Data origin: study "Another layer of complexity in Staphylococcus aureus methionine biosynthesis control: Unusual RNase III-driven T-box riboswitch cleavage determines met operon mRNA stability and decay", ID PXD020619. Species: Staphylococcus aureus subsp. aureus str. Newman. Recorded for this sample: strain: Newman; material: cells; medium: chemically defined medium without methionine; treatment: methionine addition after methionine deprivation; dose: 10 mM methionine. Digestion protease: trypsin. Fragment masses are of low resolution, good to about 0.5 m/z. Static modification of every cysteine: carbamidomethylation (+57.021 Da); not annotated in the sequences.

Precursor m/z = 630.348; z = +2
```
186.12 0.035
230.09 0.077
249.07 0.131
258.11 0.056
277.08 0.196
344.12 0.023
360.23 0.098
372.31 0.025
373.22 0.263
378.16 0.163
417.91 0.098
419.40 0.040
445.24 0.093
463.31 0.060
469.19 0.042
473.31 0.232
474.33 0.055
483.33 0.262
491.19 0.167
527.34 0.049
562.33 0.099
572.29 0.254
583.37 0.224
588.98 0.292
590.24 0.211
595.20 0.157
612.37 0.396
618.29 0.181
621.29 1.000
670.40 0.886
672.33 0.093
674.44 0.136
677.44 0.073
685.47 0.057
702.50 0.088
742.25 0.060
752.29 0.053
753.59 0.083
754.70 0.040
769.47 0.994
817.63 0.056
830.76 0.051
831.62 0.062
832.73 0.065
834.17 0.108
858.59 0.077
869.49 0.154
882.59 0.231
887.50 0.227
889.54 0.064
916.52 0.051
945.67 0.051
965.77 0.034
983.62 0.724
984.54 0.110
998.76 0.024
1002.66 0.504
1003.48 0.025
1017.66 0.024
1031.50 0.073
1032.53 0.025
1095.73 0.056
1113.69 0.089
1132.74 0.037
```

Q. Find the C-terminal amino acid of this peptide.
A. Lysine (K).

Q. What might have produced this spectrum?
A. {"FETIVSPLPEK": "99%"}

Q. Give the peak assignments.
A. 621.29 is parent-H2O++, 769.47 is y7+, 670.40 is y6+, 983.62 is y9+, 373.22 is y3+, 483.33 is y9-H2O++, 572.29 is b5-H2O+, 473.31 is b4-H2O+, 882.59 is y8+, 887.50 is b8+, 583.37 is y5+, 590.24 is b5+, 277.08 is b2+, 491.19 is b4+, 378.16 is b3+, 869.49 is b8-H2O+, 249.07 is a2+, 562.33 is a5+, 360.23 is b3-H2O+, 1113.69 is b10+, 677.44 is b6+, 463.31 is a4+, 258.11 is y2-H2O+, 474.33 is b4-H2O+ M+1, 469.19 is y4-NH3+

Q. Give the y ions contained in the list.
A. y3, y5, y6, y7, y8 and y9.

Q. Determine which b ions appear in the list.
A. b2, b3, b4, b5, b6, b8 and b10.

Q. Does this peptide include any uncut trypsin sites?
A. Zero missed sites.

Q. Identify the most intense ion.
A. The ion observed at m/z 621.29 is parent-H2O++. It represents the whole peptide after loss of water.